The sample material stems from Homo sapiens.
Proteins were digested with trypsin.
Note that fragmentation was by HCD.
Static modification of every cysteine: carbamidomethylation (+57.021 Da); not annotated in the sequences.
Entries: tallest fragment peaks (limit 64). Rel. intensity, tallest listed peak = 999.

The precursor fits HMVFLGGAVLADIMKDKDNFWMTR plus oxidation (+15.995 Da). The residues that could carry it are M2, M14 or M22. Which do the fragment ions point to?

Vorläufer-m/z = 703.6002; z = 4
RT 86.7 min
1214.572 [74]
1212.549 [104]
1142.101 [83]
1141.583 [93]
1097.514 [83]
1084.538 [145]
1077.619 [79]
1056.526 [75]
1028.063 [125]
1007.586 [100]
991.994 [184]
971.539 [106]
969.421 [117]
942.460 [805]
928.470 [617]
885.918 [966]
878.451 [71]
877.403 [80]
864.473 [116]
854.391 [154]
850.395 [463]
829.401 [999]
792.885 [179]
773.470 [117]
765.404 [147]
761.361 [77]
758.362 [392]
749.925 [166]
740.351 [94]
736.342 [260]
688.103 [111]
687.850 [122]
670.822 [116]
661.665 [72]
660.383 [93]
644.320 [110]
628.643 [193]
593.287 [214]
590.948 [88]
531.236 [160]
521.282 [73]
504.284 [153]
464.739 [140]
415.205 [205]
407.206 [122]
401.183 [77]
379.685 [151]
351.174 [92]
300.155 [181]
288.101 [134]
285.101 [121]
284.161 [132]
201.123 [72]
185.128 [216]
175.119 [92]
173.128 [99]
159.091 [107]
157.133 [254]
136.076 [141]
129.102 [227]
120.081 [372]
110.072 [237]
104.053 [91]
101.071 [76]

With the modification at M2, the peptide reads HM[Oxidation]VFLGGAVLADIMKDKDNFWMTR. When tested against b8 at 829.401, y14²⁺ at 885.918 and y15²⁺ at 942.460, the placement at M2 holds and the placement at M14 does not. It is M2, and not M22, that fits b8 at 829.401, y14²⁺ at 885.918 and y15²⁺ at 942.460.

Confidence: secure, 99%
Explained peaks: 104.053: imm. M, 110.072: imm. H, 120.081: imm. F, 157.133: LA-CO internal, 159.091: imm. W, 175.119: y1, 185.128: LA internal, 285.101: b2, 300.155: LAD internal, 351.174: b6²⁺, 379.685: b7²⁺, 407.206: y3, 415.205: b8²⁺, 464.739: b9²⁺, 521.282: b10²⁺, 531.236: b4, 590.948: y14³⁺, 593.287: y4, 628.643: y15³⁺, 644.320: b5, 661.665: y16³⁺, 670.822: y10²⁺, 736.342: y11²⁺, 740.351: y5, 758.362: b7, 765.404: b8-CH4SO, 792.885: y12²⁺, 829.401: b8, 850.395: y13²⁺, 854.391: y6, 864.473: b9-CH4SO, 877.403: y14-NH3²⁺, 885.918: y14²⁺, 928.470: b9, 942.460: y15²⁺, 969.421: y7, 991.994: y16²⁺, 1084.538: y19²⁺, 1097.514: y8, 1212.549: y9